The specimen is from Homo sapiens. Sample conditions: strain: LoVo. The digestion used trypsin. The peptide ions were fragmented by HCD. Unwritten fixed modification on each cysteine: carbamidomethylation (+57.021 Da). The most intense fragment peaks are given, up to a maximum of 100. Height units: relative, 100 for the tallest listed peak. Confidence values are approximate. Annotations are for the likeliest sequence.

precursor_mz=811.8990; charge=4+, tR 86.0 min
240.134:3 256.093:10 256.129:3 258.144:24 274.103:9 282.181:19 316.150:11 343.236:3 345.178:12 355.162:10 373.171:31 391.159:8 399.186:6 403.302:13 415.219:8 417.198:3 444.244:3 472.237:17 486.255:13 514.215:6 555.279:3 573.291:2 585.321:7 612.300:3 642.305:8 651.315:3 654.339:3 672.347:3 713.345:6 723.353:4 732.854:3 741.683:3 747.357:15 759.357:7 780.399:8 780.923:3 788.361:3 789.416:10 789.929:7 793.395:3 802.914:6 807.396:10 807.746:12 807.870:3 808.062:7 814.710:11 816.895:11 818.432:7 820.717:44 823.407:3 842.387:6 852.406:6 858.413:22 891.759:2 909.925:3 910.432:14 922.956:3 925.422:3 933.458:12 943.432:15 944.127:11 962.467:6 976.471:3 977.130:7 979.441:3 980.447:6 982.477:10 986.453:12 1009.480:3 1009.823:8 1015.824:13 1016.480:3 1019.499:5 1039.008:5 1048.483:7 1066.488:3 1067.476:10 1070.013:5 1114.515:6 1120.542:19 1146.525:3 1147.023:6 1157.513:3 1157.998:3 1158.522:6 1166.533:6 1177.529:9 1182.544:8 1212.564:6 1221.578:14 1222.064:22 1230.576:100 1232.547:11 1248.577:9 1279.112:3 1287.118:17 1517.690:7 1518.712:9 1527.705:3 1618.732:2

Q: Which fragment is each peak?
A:
240.13	internal EK-H2O
256.09	internal DTG-H2O
256.13	internal PAS
258.14	internal EK
274.10	internal DTG
282.18	b3-H2O
316.15	internal TVD
373.17	internal VDTG
399.19	internal AETP
403.30	y3
415.22	b4
417.20	internal TVDT
514.22	internal PASEE
555.28	b6-H2O
573.29	b6
642.31	internal PASEEK
654.34	b7-H2O
672.35	b7
759.36	y14++
788.36	y22+++
807.40	p-H2O++++
818.43	y7
820.72	y23+++
858.41	y24+++
909.93	y17++
910.43	y26+++
933.46	y8
944.13	y27+++
982.48	y28+++
1048.48	y9
1146.53	y21++
1147.02	y21++ 13C
1177.53	y10
1221.58	y23-H2O++
1222.06	y23-NH3++
1230.58	y23++
1248.58	y11
1287.12	y24++
1517.69	y14
1618.73	y15

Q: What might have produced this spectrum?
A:
* VTVDTGVIPASEEKAETPTAAEDDNEGDKKK (99%)

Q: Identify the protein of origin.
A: Eukaryotic translation initiation factor 5B (EIF5B, O60841), residues 285 to 315.

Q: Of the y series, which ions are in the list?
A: y3, y7, y8, y9, y10, y11, y14, y15, y17, y21, y22, y23, y24, y26, y27 and y28.

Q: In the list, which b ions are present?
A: b4, b6 and b7.